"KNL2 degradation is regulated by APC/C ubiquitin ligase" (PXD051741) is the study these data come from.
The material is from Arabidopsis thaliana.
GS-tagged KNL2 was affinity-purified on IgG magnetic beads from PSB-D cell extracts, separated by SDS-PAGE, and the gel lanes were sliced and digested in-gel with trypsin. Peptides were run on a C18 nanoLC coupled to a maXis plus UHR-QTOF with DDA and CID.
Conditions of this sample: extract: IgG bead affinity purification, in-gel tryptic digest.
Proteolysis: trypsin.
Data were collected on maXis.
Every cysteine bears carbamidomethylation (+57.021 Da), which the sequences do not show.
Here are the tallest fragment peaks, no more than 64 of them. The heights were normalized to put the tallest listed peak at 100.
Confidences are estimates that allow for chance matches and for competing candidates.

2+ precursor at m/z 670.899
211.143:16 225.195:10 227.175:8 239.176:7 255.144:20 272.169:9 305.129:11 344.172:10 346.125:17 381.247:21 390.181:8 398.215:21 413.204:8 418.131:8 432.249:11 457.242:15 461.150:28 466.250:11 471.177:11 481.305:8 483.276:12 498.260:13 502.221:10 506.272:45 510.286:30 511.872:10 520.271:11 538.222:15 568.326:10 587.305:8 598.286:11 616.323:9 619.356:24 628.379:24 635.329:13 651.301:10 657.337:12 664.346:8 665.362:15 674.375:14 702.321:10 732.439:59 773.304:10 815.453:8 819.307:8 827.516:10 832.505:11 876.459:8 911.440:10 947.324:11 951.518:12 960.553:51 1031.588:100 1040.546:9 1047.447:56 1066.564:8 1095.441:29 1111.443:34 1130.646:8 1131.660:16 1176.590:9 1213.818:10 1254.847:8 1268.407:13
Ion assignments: 1031.588 [y9], 732.439 [y6], 960.553 [y8], 506.272 [y4], 510.286 [b5], 619.356 [y5], 381.247 [b4], 211.143 [b2], 1130.646 [y10]
Potential peptides:
#1 [+26.0157]-LAVAEVLLPAYR	85%
Modifications: an acetaldehyde adduct on the N-terminus | Calculated monoisotopic mass: 1339.7864 Da | Explained intensity: 33% | Cleavages seen: 7 of 11